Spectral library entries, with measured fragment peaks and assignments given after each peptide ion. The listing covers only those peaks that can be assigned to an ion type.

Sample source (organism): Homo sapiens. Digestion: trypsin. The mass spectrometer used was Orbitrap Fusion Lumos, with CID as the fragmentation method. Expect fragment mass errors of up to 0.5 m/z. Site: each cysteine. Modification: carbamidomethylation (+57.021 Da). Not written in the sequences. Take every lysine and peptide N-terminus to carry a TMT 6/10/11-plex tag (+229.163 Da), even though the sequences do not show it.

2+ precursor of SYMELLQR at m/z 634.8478
286.2 8 y2-NH3
303.2 4 y2
317.2 12 b1
399.3 3 y3-NH3
416.3 6 y3
462.3 3 b2-H2O
480.4 11 b2
512.3 3 y4-NH3
529.4 72 y4
583.4 12 a3
611.3 15 b3
626.0 61 precursor-H2O^2+
658.5 7 y5
712.4 9 a4
740.4 100 b4
789.5 20 y6
835.5 3 b5-H2O
853.5 79 b5
952.6 24 y7
966.6 53 b6
1066.7 4 a7
1094.7 39 b7
Conf.: 99%